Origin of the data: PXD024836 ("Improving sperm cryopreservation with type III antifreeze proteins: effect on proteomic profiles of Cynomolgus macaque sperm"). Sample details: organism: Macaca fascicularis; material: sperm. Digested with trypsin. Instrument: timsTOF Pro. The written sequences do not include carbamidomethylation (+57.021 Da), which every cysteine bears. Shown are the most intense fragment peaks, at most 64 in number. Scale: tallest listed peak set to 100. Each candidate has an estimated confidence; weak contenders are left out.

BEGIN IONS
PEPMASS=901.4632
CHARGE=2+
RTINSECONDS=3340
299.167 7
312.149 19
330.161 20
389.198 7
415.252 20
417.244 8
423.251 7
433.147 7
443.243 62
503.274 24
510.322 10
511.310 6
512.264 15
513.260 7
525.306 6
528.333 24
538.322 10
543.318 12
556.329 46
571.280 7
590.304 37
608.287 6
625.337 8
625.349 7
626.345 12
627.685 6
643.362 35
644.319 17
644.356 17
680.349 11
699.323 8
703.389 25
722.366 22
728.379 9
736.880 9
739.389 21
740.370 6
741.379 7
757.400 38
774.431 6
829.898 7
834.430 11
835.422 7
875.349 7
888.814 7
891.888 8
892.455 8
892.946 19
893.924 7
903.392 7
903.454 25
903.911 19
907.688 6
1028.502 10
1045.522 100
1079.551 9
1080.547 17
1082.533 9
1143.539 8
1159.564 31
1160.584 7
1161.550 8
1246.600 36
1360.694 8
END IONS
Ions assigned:
503.274 → y(4)
590.304 → y(5) +S
703.389 → y(6) +L
834.430 → y(7) +M
1045.522 → y(9) +PN
1159.564 → y(10) +N
1246.600 → y(11) +S
680.349 → y(12)²⁺ +L
736.880 → y(13)²⁺ +L
330.161 → b(3) +LSE
443.243 → b(4) +L
556.329 → b(5) +L
643.362 → b(6) +S
757.400 → b(7) +N
1028.502 → y(9)-NH3
571.280 → y(10)-H2O²⁺
728.379 → y(13)-NH3²⁺
312.149 → b(3)-H2O
538.322 → b(5)-H2O
625.349 → b(6)-H2O
739.389 → b(7)-H2O
740.370 → b(7)-NH3
1082.533 → b(10)-NH3
415.252 → a(4)
528.333 → a(5)
892.455 → precursor-H2O²⁺
892.946 → precursor-NH3²⁺
Suggested sequence: LSELLSNPNMLSNELK [99%]
Mods: none
Calculated mass: 1800.9292 Da
Bond coverage: 9 of 15
Precursor neutral mass: 1800.912 Da
Order not shown by the fragments: L1-E3, P8-N9, N13-K16